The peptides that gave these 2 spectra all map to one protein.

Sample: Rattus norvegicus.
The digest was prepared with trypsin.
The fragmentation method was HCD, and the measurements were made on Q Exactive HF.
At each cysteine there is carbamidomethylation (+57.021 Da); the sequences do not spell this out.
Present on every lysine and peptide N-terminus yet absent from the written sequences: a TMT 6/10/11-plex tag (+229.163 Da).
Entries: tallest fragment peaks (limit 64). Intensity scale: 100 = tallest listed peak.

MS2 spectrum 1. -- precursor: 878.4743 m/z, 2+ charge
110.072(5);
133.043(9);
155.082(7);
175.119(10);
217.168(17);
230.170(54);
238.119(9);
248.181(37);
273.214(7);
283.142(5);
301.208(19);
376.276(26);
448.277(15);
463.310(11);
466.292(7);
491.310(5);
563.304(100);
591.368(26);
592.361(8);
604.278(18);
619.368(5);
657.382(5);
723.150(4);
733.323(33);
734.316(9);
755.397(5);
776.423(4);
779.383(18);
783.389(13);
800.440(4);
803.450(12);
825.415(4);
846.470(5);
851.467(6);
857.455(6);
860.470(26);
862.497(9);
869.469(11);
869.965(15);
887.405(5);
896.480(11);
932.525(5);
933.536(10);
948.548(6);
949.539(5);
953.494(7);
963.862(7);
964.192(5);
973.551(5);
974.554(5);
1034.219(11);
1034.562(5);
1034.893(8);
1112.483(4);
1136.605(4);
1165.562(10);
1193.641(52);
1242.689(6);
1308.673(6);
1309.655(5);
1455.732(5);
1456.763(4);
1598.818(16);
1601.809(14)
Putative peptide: AFN(+0.98)GYLGPDQSK
Match probability: 99%
Fragment ions:
| m/z | ion |
|---|---|
| 155.082 | internal GP |
| 230.170 | tag ion |
| 273.214 | a1 |
| 301.208 | b1 |
| 376.276 | y1 |
| 448.277 | b2 |
| 463.310 | y2 |
| 563.304 | b3 |
| 591.368 | y3 |
| 755.397 | a5 |
| 783.389 | b5 |
| 803.450 | y5 |
| 860.470 | y6 |
| 869.469 | prec-H2O(2+) |
| 869.965 | prec-NH3(2+) |
| 896.480 | b6 |
| 953.494 | b7 |
| 973.551 | y7 |
| 974.554 | y7 isotope |
| 1136.605 | y8 |
| 1165.562 | b9 |
| 1193.641 | y9 |
| 1308.673 | y10 |
| 1455.732 | y11 |

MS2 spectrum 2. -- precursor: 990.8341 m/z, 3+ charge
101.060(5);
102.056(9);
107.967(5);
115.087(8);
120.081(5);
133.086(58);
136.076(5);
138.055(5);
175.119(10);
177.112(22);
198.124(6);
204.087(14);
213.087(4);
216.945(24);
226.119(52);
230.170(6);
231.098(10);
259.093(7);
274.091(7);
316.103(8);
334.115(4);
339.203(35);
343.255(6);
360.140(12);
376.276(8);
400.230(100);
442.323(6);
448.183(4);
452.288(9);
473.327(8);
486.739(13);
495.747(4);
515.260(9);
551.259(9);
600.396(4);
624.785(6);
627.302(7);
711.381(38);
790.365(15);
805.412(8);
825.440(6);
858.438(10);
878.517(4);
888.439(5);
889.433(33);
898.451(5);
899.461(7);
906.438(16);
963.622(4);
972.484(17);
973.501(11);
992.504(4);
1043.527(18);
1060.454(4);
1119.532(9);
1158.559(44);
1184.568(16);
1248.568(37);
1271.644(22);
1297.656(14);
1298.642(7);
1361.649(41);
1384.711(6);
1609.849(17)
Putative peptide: M(+15.99)YSYVTEELPQLIN(+0.98)ANFPVDPQR
Match probability: 99%
Fragment ions:
| m/z | ion |
|---|---|
| 102.056 | imm. E |
| 120.081 | imm. F |
| 136.076 | imm. Y |
| 175.119 | y1 |
| 198.124 | internal PQ-CO |
| 213.087 | internal DP |
| 226.119 | internal PQ |
| 230.170 | tag ion |
| 231.098 | internal TE |
| 259.093 | internal EE |
| 339.203 | internal LPQ |
| 360.140 | internal TEE |
| 400.230 | y3 |
| 448.183 | internal N(+0.98)ANF |
| 452.288 | internal LPQL |
| 486.739 | y8(2+) |
| 515.260 | y4 |
| 627.302 | b3 |
| 711.381 | y6 |
| 790.365 | b4 |
| 805.412 | y14(2+) |
| 825.440 | b5-CH4SO |
| 858.438 | y7 |
| 889.433 | b5 |
| 972.484 | y8 |
| 1043.527 | y9 |
| 1119.532 | b7 |
| 1158.559 | y10 |
| 1184.568 | b8-CH4SO |
| 1248.568 | b8 |
| 1271.644 | y11 |
| 1297.656 | y22(2+) |
| 1361.649 | b9 |
| 1384.711 | y12 |
| 1609.849 | y14 |

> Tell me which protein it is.
S-formylglutathione hydrolase (Esd, B0BNE5).

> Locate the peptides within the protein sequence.
MYSYVTEELPQLINANFPVDPQR (120-142), AFNGYLGPDQSK (187-198).

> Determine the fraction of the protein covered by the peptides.
35 of 282 residues (12%).